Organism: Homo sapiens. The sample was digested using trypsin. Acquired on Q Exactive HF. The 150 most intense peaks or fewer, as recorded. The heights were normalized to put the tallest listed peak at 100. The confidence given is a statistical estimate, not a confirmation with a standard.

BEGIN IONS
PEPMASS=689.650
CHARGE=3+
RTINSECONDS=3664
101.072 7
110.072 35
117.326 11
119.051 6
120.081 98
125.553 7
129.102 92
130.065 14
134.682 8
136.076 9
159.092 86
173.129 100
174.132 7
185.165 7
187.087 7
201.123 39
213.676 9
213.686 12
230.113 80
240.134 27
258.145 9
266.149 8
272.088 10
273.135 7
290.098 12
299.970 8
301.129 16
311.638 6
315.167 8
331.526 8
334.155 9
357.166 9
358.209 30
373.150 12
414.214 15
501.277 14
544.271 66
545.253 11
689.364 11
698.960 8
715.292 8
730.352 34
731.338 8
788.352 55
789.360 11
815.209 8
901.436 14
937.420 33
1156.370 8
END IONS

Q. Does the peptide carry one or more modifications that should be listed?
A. None.

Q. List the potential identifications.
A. HYLMWGLSSDFWGEKPN
Confidence: 99%

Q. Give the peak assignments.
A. imm H (110.07), imm F (120.08), imm Y (136.08), imm W (159.09), internal LS-CO (173.13), internal LS-CO isotope (174.13), internal LS (201.12), y2+ (230.11), internal EK-H2O (240.13), internal EK (258.15), internal SSD-H2O (272.09), b4++ (273.14), internal SSD (290.10), b2+ (301.13), internal GEK (315.17), internal FW (334.16), b5-H2O++ (357.17), y3+ (358.21), internal WGE (373.15), b3+ (414.21), y5+ (544.27), b4+ (545.25), y6+ (730.35), b5+ (731.34), b6+ (788.35), b6+ isotope (789.36), b7+ (901.44)